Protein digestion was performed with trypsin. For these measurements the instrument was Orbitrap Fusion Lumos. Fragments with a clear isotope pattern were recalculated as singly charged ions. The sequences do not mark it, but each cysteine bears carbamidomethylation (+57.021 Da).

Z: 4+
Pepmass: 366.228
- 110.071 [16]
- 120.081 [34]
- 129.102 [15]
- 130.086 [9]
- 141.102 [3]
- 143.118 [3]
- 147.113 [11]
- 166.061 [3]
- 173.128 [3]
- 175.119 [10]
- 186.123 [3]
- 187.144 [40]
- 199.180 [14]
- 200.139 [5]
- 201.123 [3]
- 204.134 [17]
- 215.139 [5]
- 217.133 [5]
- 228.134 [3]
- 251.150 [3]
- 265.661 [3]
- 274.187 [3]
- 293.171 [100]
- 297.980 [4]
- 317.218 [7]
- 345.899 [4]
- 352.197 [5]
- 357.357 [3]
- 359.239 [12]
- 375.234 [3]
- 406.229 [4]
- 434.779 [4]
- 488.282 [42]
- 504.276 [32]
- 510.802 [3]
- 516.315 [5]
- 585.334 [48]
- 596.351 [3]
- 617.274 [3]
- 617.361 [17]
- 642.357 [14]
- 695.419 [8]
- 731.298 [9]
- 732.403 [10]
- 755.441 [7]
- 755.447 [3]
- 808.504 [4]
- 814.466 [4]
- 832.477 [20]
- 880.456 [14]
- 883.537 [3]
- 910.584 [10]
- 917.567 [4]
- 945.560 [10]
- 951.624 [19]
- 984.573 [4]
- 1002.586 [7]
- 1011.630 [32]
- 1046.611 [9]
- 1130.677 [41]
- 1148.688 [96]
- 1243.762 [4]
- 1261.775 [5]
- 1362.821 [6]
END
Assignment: VTIHTARPGIVIGK (prob. 0.99)
Molecular formula: C66H116N20O17; Monoisotopic mass: 1460.8827 Da; Explained intensity: 35%; Neutral mass: 1460.883 Da
Marked peaks: [(110.07, "immonium H"), (129.10, "y(1)-H2O"), (130.09, "y(1)-NH3"), (147.11, "y(1)"), (173.13, "a(2)"), (186.12, "y(2)-H2O"), (201.12, "b(2)"), (204.13, "y(2)"), (217.13, "b(4)-H2O(2+)"), (317.22, "y(3)"), (352.20, "TIH internal"), (910.58, "y(9)"), (1011.63, "y(10)"), (1046.61, "b(10)"), (1130.68, "y(11)-H2O"), (1148.69, "y(11)"), (1243.76, "y(12)-H2O"), (1261.78, "y(12)"), (1362.82, "y(13)")]